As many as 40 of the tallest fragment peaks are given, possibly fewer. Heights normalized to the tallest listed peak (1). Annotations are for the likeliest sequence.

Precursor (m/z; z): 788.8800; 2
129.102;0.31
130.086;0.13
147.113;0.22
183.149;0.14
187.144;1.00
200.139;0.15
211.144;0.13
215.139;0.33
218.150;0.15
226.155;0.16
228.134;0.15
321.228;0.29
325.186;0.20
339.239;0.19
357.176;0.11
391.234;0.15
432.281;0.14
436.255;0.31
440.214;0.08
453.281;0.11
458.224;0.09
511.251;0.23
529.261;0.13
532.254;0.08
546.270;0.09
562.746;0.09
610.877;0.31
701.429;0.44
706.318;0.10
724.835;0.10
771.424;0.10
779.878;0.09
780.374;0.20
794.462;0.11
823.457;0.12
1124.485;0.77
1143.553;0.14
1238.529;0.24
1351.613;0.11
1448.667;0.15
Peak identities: {"y_1-H2O": 129.102, "y_1-NH3": 130.086, "y_1": 147.113, "internal-PL-CO": 183.149, "y_2-H2O": 200.139, "internal-PL": 211.144, "y_2": 218.150, "b_2": 226.155, "internal-LN": 228.134, "b_3-H2O": 321.228, "internal-PLN": 325.186, "b_3": 339.239, "b_4-NH3": 436.255, "b_4": 453.281, "y_5": 532.254, "y_10++": 562.746, "y_7": 706.318, "y_13++": 724.835, "parent-H2O++": 779.878, "parent-NH3++": 780.374, "y_10": 1124.485, "y_11": 1238.529, "y_12": 1351.613, "y_13": 1448.667}
Sequences that fit:
- KPLNPC(pam)FSSGPC(cam)AK (0.70)
- none of these (0.30)

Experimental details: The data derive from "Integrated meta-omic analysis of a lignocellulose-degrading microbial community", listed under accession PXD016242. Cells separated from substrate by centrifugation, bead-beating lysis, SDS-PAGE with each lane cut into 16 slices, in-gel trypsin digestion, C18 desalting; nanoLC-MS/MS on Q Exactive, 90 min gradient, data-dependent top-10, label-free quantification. The digest was prepared with trypsin. The fragmentation method was HCD, and the measurements were made on Q Exactive.